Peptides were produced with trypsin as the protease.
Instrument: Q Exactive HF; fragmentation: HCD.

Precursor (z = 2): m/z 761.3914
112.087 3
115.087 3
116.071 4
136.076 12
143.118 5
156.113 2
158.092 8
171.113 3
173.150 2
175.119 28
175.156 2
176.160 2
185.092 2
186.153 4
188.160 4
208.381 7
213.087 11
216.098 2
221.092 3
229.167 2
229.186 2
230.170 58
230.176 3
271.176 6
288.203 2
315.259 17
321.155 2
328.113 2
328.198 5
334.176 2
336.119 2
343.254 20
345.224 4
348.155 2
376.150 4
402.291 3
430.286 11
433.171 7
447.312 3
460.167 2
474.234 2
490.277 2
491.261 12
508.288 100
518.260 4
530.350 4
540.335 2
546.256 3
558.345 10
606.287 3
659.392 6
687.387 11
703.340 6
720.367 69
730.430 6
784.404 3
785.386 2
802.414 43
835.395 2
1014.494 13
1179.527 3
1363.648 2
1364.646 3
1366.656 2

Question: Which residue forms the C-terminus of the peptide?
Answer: That is arginine (R).

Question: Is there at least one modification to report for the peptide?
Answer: Yes, this peptide carries a TMT 6/10/11-plex tag on the N-terminus.

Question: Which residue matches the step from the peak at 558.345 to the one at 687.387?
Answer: Spacing 129.042 -> glutamate (E), residue mass 129.043.

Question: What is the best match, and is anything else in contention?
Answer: (tmt)-LSQEDPDYGIR
Match confidence: secure, 99%
Competing matches: -

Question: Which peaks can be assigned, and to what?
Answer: 112.087 [imm R-NH3] | 136.076 [imm Y] | 143.118 [internal GI-CO] | 158.092 [y1-NH3] | 171.113 [internal GI] | 175.119 [y1] | 185.092 [internal DP-CO] | 213.087 [internal DP] | 216.098 [internal SQ] | 221.092 [internal YG] | 230.170 [cleaved tag] | 271.176 [y2-NH3] | 288.203 [y2] | 315.259 [a1] | 328.113 [internal DPD] | 328.198 [y3-NH3] | 334.176 [internal YGI] | 336.119 [internal DYG] | 343.254 [b1] | 345.224 [y3] | 376.150 [internal PDY] | 402.291 [a2] | 430.286 [b2] | 433.171 [internal PDYG] | 460.167 [internal SQED] | 490.277 [y4-H2O] | 491.261 [y4-NH3] | 508.288 [y4] | 530.350 [a3] | 540.335 [b3-H2O] | 546.256 [internal PDYGI] | 558.345 [b3] | 606.287 [y5-NH3] | 659.392 [a4] | 687.387 [b4] | 703.340 [y6-NH3] | 720.367 [y6] | 784.404 [b5-H2O] | 785.386 [b5-NH3] | 802.414 [b5] | 835.395 [y7] | 1014.494 [b7] | 1179.527 [y10]